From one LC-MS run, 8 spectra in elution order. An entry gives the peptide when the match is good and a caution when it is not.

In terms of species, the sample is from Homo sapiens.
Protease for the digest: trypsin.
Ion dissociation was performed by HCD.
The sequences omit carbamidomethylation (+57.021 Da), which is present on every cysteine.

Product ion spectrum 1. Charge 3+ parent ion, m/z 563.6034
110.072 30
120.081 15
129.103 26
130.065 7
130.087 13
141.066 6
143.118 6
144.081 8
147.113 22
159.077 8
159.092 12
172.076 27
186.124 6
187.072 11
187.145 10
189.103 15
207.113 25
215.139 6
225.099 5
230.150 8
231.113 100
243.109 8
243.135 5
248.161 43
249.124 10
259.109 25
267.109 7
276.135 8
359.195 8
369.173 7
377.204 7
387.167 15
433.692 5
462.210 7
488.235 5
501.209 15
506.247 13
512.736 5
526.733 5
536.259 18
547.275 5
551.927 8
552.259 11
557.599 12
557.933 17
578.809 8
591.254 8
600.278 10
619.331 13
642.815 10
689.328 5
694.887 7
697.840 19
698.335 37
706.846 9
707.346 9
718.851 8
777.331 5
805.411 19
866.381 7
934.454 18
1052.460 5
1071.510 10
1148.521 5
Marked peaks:
mz,ion
147.113,y1 +K
248.161,y2 +T
377.204,y3 +E
189.103,y3 2+
506.247,y4 +E
619.331,y5 +L
805.411,y6 +W
934.454,y7 +E
1071.510,y8 +H
536.259,y8 2+
642.815,y10 2+ +NV
706.846,y11 2+ +Q
129.103,y1-H2O
130.087,y1-NH3
230.150,y2-H2O
359.195,y3-H2O
488.235,y4-H2O
697.840,y11-H2O 2+
698.335,y11-NH3 2+
259.109,b2-H2O
387.167,b3-H2O
501.209,b4-H2O
600.278,b5-H2O
369.173,b6-H2O 2+
866.381,b7-H2O
433.692,b7-H2O 2+
1052.460,b8-H2O
526.733,b8-H2O 2+
249.124,a2
557.599,prec-H2O 3+
557.933,prec-NH3 3+
215.139,int. LE-CO
243.109,int. QN
243.135,int. LE
267.109,int. HE
276.135,int. FQ
552.259,int. VHEW
110.072,immonium H
120.081,immonium F
159.092,immonium W
707.346,y11 2+ isotope
Assignment: (+42.01)-SFQNVHEWLEETK
How sure: 99%
Also possible: n/a
Chemical formula: C76H109N19O25
Precursor mass error: +2.5 ppm
Backbone bonds with an ion: 10 of 12
Protein match: Ras-related protein Rab-39B (RAB39B, Q96DA2)
Taxon: Homo sapiens

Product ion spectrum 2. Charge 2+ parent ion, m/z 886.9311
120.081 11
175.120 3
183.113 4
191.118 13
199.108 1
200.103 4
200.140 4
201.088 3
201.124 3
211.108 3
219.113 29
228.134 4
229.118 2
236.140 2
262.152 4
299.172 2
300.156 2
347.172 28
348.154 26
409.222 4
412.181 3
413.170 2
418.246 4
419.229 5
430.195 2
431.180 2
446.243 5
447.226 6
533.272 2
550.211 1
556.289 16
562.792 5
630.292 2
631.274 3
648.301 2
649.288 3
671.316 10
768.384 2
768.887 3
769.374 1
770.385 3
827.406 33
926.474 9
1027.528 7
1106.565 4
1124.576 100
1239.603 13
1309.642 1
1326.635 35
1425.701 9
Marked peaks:
mz,ion
175.120,y1 +R
262.152,y2 +S
409.222,y3 +F
556.289,y4 +F
671.316,y5 +D
770.385,y6 +V
827.406,y7 +G
926.474,y8 +V
1027.528,y9 +T
1124.576,y10 +P
562.792,y10 2+
1239.603,y11 +D
1326.635,y12 +S
1425.701,y13 +V
219.113,b2 +FA
347.172,b3 +Q
446.243,b4 +V
533.272,b5 +S
648.301,b6 +D
1106.565,y10-H2O
768.384,y14-H2O 2+
630.292,b6-H2O
631.274,b6-NH3
191.118,a2
418.246,a4
183.113,int. TV-H2O
199.108,int. PT
200.103,int. AQ
200.140,int. QV-CO
201.124,int. TV
228.134,int. QV
299.172,int. AQV
430.195,int. QVSD
120.081,immonium F
768.887,y14-H2O 2+ isotope
Assignment: FAQVSDPTVGVDFFSR selected as M+1
How sure: 80%
Also possible: FAQ(+0.98)VSDPTVGVDFFSR 10%
Deamidation and a 13C precursor both add about 1 Da.
Protein match: Ras-related protein Rab-39B (RAB39B, Q96DA2)
Taxon: Homo sapiens

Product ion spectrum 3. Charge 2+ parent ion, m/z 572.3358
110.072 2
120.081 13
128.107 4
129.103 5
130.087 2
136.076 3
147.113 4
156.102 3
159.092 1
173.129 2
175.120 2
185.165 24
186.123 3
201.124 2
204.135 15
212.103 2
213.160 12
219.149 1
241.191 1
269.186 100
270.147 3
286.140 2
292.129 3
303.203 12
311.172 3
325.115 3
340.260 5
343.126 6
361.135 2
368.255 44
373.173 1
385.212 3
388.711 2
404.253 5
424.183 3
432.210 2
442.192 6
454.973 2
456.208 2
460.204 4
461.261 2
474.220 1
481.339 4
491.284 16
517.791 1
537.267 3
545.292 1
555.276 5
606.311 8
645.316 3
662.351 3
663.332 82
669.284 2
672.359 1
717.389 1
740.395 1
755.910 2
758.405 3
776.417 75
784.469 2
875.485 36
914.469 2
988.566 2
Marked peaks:
mz,ion
147.113,y1 +K
204.135,y2 +G
303.203,y3 +V
404.253,y4 +T
491.284,y5 +S
606.311,y6 +D
663.332,y7 +G
776.417,y8 +I
388.711,y8 2+
875.485,y9 +V
988.566,y10 +I
156.102,b1 +(+42.01)-L
269.186,b2 +I
368.255,b3 +V
481.339,b4 +I
129.103,y1-H2O
130.087,y1-NH3
186.123,y2-H2O
645.316,y7-H2O
758.405,y8-H2O
128.107,a1
241.191,a2
340.260,a3
173.129,int. TV-CO
185.165,int. IV-CO
201.124,int. TV
213.160,int. IV
286.140,int. IGD
361.135,int. GDST
373.173,int. IGDS
385.212,int. VIGD
Assignment: (+42.01)-LIVIGDSTVGK
How sure: 99%
Also possible: n/a
Chemical formula: C51H90N12O17
Precursor mass error: +2.1 ppm
Backbone bonds with an ion: 10 of 10

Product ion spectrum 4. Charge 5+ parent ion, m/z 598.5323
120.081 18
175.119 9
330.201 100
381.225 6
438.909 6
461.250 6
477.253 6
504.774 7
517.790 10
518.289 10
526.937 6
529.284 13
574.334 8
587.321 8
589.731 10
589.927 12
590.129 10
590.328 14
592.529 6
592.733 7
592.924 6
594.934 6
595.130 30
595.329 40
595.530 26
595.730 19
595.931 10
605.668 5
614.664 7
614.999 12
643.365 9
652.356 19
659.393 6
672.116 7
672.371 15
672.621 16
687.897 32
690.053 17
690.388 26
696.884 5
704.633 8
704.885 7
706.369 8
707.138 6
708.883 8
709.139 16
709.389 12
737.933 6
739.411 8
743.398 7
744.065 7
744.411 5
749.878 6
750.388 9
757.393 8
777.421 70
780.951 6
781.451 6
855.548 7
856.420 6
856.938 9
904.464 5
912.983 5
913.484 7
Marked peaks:
mz,ion
175.119,y1 +R
659.393,y5
330.201,y5 2+
461.250,y7 2+ +FD
517.790,y8 2+ +L
574.334,y9 2+ +L
687.897,y12 2+ +GGL
780.951,y14 2+ +SV
743.398,y19 3+
381.225,b6 2+
438.909,b10 3+
614.664,b16 3+
652.356,b17 3+ +L
690.053,b18 3+ +L
777.421,b20 3+ +FD
529.284,y4-NH3
757.393,y6-NH3
904.464,y7-NH3
744.411,b6-NH3
706.369,b11-NH3 2+
749.878,b12-NH3 2+
912.983,b16-NH3 2+
594.934,prec-H2O 5+
595.130,prec-NH3 5+
120.081,immonium F
518.289,y8 2+ isotope
595.329,prec-NH3 5+ isotope
595.530,prec-NH3 5+ 2nd isotope
595.730,prec-NH3 5+ 3rd isotope
614.999,b16 3+ isotope
690.388,b18 3+ isotope
781.451,y14 2+ isotope
913.484,b16-NH3 2+ isotope
Assignment: FRSITRAYYRNSVGGLLLFDITNRR
How sure: 90%
Also possible: n/a
Chemical formula: C134H214N42O36
Precursor mass error: +1.5 ppm
Backbone bonds with an ion: 9 of 24
Protein match: Ras-related protein Rab-39B (RAB39B, Q96DA2)
Taxon: Homo sapiens

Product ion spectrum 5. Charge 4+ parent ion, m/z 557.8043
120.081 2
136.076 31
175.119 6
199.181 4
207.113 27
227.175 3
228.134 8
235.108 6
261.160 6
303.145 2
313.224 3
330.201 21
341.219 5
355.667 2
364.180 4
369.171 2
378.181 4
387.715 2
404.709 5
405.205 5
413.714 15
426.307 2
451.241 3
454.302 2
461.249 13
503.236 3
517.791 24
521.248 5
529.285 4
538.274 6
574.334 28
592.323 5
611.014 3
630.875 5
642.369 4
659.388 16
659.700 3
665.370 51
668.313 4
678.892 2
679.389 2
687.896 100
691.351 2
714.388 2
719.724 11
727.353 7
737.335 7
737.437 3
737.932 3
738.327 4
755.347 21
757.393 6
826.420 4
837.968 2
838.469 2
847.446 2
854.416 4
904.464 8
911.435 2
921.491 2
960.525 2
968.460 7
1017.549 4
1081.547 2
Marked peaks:
mz,ion
175.119,y1 +R
330.201,y5 2+
387.715,y6 2+ +D
921.491,y7 +F
461.249,y7 2+
517.791,y8 2+ +L
574.334,y9 2+ +L
630.875,y10 2+ +L
687.896,y12 2+ +GG
737.437,y13 2+ +V
837.968,y15 2+ +NS
611.014,y16 3+ +R
665.370,y17 3+ +Y
719.724,y18 3+ +Y
235.108,b2 +AY
668.313,b5 +YRN
755.347,b6 +S
378.181,b6 2+
854.416,b7 +V
911.435,b8 +G
968.460,b9 +G
1081.547,b10 +L
529.285,y4-NH3
642.369,y5-NH3
757.393,y6-NH3
904.464,y7-NH3
1017.549,y8-NH3
678.892,y12-H2O 2+
679.389,y12-NH3 2+
737.335,b6-H2O
738.327,b6-NH3
369.171,b6-H2O 2+
207.113,a2
727.353,a6
826.420,a7
199.181,int. LL-CO
227.175,int. LL
228.134,int. GGL
261.160,int. LF
341.219,int. GGLL
521.248,int. YRNS
120.081,immonium F
136.076,immonium Y
737.932,y13 2+ isotope
838.469,y15 2+ isotope
Assignment: AYYRNSVGGLLLFDITNRR
How sure: 99%
Also possible: n/a
Chemical formula: C100H158N30O28
Precursor mass error: +0.9 ppm
Backbone bonds with an ion: 15 of 18
Protein match: Ras-related protein Rab-39B (RAB39B, Q96DA2)
Taxon: Homo sapiens

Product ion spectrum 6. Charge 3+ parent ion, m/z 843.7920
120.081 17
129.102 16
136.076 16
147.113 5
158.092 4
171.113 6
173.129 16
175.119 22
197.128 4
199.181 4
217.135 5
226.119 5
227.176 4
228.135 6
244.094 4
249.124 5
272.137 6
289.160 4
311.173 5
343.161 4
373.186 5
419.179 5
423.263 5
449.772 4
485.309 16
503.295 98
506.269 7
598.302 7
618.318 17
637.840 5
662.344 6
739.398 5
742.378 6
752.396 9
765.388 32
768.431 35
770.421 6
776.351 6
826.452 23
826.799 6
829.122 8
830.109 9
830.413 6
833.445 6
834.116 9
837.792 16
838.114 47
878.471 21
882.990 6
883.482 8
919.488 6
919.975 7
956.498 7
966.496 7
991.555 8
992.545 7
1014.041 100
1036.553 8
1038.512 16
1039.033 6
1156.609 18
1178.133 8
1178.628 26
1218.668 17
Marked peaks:
mz,ion
175.119,y1 +R
289.160,y2 +N
503.295,y4 +IT
618.318,y5 +D
765.388,y6 +F
878.471,y7 +L
991.555,y8 +L
1218.668,y11 +GGL
919.488,y16 2+
1036.553,y18 2+ +AY
506.269,b8 2+
826.452,b15 2+
882.990,b16 2+ +L
1014.041,b18 2+ +FD
1178.133,b21 2+ +ITN
158.092,y1-NH3
272.137,y2-NH3
373.186,y3-NH3
1156.609,y20-NH3 2+
598.302,b10-NH3 2+
173.129,a2
837.792,prec-H2O 3+
838.114,prec-NH3 3+
171.113,int. GL
199.181,int. LL-CO
227.176,int. LL
228.135,int. GGL
120.081,immonium F
136.076,immonium Y
Assignment: SITRAYYRNSVGGLLLFDITNR
How sure: 99%
Also possible: n/a
Chemical formula: C113H181N33O33
Precursor mass error: +1.7 ppm
Backbone bonds with an ion: 11 of 21
Protein match: Ras-related protein Rab-39B (RAB39B, Q96DA2)
Taxon: Homo sapiens

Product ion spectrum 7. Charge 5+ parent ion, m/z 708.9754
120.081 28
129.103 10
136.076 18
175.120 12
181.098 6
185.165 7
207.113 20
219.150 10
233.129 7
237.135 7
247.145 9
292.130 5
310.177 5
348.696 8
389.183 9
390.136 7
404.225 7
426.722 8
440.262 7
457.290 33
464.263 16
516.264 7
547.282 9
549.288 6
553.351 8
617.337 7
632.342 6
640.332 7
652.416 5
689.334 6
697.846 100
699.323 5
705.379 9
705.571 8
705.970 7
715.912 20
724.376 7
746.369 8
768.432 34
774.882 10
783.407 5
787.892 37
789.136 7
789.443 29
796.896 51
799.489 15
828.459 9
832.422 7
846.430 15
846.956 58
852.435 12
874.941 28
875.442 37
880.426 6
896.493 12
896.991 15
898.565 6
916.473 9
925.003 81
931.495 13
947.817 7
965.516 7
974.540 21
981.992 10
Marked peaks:
mz,ion
175.120,y1 +R
457.290,y4 +PGK
828.459,y7 +EIE
464.263,y8 2+ +V
715.912,y12 2+
789.443,y13 2+ +F
846.956,y14 2+ +D
896.493,y15 2+ +V
925.003,y16 2+ +G
974.540,y17 2+ +V
783.407,y21 3+
547.282,b9 2+
640.332,b11 2+ +VS
697.846,b12 2+ +D
746.369,b13 2+ +P
796.896,b14 2+ +T
846.430,b15 2+ +V
874.941,b16 2+ +G
981.992,b18 2+ +VD
947.817,b25 3+
440.262,y4-NH3
689.334,b12-NH3 2+
787.892,b14-H2O 2+
120.081,immonium F
875.442,b16 2+ isotope
896.991,y15 2+ isotope
Assignment: RFTEGRFAQVSDPTVGVDFFSRLVEIEPGKR selected as M+1
How sure: 90%
Also possible: n/a
Chemical formula: C159H247N45O47
Backbone bonds with an ion: 16 of 30
Protein match: Ras-related protein Rab-39B (RAB39B, Q96DA2)
Taxon: Homo sapiens

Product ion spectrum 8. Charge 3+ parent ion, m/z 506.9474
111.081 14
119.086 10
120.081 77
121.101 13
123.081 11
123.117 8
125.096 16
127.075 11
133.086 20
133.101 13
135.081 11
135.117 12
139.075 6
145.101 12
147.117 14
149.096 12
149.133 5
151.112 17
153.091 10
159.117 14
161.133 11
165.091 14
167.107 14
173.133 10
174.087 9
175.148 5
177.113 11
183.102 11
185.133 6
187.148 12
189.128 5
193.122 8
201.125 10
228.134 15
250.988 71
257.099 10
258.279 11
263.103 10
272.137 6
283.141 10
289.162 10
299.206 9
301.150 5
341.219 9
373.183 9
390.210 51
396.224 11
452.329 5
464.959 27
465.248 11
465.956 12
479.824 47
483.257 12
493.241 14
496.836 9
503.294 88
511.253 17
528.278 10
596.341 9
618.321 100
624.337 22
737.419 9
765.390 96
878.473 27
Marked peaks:
mz,ion
289.162,y2 +NR
390.210,y3 +T
503.294,y4 +I
618.321,y5 +D
765.390,y6 +F
878.473,y7 +L
301.150,b3 +NSV
528.278,b6 +GGL
272.137,y2-NH3
373.183,y3-NH3
283.141,b3-H2O
511.253,b6-NH3
624.337,b7-NH3
737.419,b8-NH3
174.087,a2
228.134,int. GGL
263.103,int. FD
341.219,int. GGLL
120.081,immonium F
Assignment: NSVGGLLLFDITNR
How sure: 99%
Also possible: n/a
Chemical formula: C67H111N19O21
Precursor mass error: +0.1 ppm
Backbone bonds with an ion: 8 of 13
Protein match: Ras-related protein Rab-39B (RAB39B, Q96DA2)
Taxon: Homo sapiens